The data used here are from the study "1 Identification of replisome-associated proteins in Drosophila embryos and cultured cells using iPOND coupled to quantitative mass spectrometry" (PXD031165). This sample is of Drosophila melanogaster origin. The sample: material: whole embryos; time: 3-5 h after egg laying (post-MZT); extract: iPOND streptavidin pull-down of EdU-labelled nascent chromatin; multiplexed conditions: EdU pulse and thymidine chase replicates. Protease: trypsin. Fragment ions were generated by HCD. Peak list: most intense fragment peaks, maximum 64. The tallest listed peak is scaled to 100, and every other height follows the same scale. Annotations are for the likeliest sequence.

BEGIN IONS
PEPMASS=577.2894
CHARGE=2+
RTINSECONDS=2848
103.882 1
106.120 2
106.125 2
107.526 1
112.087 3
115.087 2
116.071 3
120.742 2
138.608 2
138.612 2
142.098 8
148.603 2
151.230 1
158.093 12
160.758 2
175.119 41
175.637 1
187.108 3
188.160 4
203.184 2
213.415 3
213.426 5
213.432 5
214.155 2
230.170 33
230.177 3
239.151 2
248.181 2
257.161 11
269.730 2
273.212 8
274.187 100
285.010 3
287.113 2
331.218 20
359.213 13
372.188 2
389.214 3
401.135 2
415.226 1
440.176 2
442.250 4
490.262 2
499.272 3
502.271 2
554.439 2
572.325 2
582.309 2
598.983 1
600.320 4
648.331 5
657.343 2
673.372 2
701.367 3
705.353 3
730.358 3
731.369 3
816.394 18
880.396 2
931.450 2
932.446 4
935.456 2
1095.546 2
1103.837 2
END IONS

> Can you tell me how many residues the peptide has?
8 residues in total.

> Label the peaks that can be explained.
175.119 is y1 +R, 274.187 is y2 +V, 389.214 is y3 +D, 490.262 is y4 +T, 648.331 is y6 +GT, 359.213 is b1 +(tmt)-E, 880.396 is b6, 158.093 is y1-NH3, 257.161 is y2-NH3, 372.188 is y3-NH3, 731.369 is y7-CH4SO, 442.250 is b2-CH4SO, 499.272 is b3-CH4SO, 600.320 is b4-CH4SO, 701.367 is b5-CH4SO, 816.394 is b6-CH4SO, 331.218 is a1, 112.087 is imm(R-NH3), 230.170 is intact tag

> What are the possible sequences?
(tmt)-EM(ox)GTTDVR
How sure: 0.99
Other candidates: none close